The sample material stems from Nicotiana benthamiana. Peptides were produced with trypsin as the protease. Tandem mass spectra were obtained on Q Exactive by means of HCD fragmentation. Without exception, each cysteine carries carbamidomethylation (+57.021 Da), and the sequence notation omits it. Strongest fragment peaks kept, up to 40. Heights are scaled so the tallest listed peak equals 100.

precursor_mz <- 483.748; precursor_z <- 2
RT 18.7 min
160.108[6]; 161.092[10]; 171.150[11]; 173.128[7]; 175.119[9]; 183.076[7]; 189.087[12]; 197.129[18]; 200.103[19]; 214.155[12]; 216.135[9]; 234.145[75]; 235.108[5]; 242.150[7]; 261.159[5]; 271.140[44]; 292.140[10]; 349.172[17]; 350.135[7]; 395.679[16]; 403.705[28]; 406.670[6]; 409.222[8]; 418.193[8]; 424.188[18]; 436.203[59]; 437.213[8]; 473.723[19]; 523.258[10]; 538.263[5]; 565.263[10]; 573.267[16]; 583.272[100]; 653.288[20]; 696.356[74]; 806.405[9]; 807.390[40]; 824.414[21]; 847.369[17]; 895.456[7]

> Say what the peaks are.
234.145 y(2) +SK, 349.172 y(3) +D, 436.203 y(4) +S, 583.272 y(5) +F, 292.140 y(5)(2+), 696.356 y(6) +I, 824.414 y(7) +Q, 895.456 y(8) +A, 271.140 b(3) +AAQ, 216.135 y(2)-18, 418.193 y(4)-18, 565.263 y(5)-18, 806.405 y(7)-18, 807.390 y(7)-17, 403.705 y(7)-18(2+), 200.103 int(AQ), 214.155 int(QI-28), 235.108 int(FS), 242.150 int(QI), 261.159 int(IF), 350.135 int(FSD)

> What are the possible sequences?
AAQIFSDSK, high, 99%

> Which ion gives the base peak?
The peak at m/z 583.272 is the ion y(5), which here means the last 5 residues (FSDSK), charge 1+.